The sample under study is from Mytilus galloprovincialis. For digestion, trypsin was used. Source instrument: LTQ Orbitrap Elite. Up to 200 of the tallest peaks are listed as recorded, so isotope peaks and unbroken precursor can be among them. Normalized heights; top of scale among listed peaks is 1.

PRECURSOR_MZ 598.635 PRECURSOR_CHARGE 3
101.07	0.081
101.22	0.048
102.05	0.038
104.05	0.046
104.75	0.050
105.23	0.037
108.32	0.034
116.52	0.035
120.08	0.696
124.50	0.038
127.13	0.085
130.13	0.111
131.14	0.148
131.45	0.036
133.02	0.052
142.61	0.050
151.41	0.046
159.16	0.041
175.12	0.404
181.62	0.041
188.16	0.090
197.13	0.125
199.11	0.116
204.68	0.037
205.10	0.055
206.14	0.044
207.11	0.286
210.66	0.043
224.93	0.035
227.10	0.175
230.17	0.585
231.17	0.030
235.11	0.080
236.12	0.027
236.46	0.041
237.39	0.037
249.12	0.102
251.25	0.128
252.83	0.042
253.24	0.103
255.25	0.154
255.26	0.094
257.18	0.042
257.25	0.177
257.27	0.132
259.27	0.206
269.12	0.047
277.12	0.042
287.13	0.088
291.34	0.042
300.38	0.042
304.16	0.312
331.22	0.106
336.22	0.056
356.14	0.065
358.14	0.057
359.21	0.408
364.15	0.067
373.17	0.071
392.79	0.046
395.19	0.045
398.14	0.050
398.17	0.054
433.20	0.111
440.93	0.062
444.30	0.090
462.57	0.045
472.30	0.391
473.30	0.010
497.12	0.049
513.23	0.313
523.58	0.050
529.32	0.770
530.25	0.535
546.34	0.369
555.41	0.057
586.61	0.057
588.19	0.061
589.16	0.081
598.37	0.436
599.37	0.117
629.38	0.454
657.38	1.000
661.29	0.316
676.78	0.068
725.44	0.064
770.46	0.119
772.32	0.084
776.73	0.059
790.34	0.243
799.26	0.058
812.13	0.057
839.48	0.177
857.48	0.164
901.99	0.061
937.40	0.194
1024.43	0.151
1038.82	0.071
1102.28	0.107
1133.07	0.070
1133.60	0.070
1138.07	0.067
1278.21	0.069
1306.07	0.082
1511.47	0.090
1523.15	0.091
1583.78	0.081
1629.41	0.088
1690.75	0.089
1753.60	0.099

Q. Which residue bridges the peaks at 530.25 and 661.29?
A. The gap equals 131.04 and corresponds to methionine (M), which has a residue mass of 131.04.

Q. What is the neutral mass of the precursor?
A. The neutral mass is 1792.883 Da, from (m/z − 1.00728) × 3.

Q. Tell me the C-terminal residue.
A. It is arginine (R).

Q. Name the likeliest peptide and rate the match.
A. [TMT6plex]-EIGQLSFEMPEER
Probability correct: 0.99

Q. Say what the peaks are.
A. imm. Q at 101.07 | imm. E at 102.05 | imm. M at 104.05 | imm. F at 120.08 | tag reporter at 127.13 | tag reporter at 130.13 | tag reporter at 131.14 | y1 at 175.12 | int PE-28 at 199.11 | int SF-28 at 207.11 | int PE at 227.10 | tag ion at 230.17 | tag ion iso1 at 231.17 | int SF at 235.11 | int FE-28 at 249.12 | int FE at 277.12 | y2-17 at 287.13 | y2 at 304.16 | a1 at 331.22 | int PEE at 356.14 | int EMP at 358.14 | b1 at 359.21 | int SFE at 364.15 | y3 at 433.20 | a2 at 444.30 | b2 at 472.30 | b2 iso1 at 473.30 | y4-17 at 513.23 | b3 at 529.32 | y4 at 530.25 | a4 at 629.38 | b4 at 657.38 | y5 at 661.29 | b5 at 770.46 | y6-18 at 772.32 | y6 at 790.34 | b6-18 at 839.48 | b6 at 857.48 | y7 at 937.40 | y8 at 1024.43 | b8 at 1133.60